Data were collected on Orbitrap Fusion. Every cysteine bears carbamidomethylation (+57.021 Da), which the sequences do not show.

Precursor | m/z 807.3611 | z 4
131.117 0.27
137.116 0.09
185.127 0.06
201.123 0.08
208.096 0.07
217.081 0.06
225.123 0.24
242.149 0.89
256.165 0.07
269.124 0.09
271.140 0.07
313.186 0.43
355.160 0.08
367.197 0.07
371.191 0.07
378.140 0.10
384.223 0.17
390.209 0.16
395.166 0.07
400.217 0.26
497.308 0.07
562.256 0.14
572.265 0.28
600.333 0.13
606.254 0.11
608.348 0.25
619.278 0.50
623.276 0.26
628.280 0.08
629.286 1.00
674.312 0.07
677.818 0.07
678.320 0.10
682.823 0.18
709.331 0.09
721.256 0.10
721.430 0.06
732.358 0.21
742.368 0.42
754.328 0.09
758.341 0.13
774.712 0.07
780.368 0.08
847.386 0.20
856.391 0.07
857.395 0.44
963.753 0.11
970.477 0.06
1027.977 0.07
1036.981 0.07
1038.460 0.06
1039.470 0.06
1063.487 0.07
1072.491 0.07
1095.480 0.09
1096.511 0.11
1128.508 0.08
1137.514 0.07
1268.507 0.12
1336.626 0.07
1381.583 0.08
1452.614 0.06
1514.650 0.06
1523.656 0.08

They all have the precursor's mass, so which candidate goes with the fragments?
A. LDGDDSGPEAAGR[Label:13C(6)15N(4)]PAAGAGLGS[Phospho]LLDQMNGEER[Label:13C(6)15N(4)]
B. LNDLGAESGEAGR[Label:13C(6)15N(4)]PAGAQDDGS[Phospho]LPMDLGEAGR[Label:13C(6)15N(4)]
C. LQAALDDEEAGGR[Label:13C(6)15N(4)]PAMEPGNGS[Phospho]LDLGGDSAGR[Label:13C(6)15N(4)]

(C)

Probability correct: 90%
Next best: LQAALDDEEAGGR[Label:13C(6)15N(4)]PAMEPGNGS[Phospho]LDLGGDSGAR[Label:13C(6)15N(4)] (confidence 5%)
Fragment annotation, taking the likeliest candidate: 185.127 [y(1)]; 400.217 [y(4)]; 572.265 [y(6)]; 629.286 [y(7)]; 742.368 [y(8)]; 857.395 [y(9)]; 970.477 [y(10)]; 1038.460 [y(31)+++]; 242.149 [b(2)]; 313.186 [b(3)]; 384.223 [b(4)]; 497.308 [b(5)]; 856.391 [b(8)]; 1336.626 [b(13)]; 682.823 [y(15)-H3PO4++]; 1072.491 [y(23)-H3PO4++]; 225.123 [b(2)-NH3]; 367.197 [b(4)-NH3]; 1095.480 [b(11)-H2O]; 256.165 [int. AAL]; 269.124 [int. PGN]; 271.140 [int. QAA]; 371.191 [int. AALD]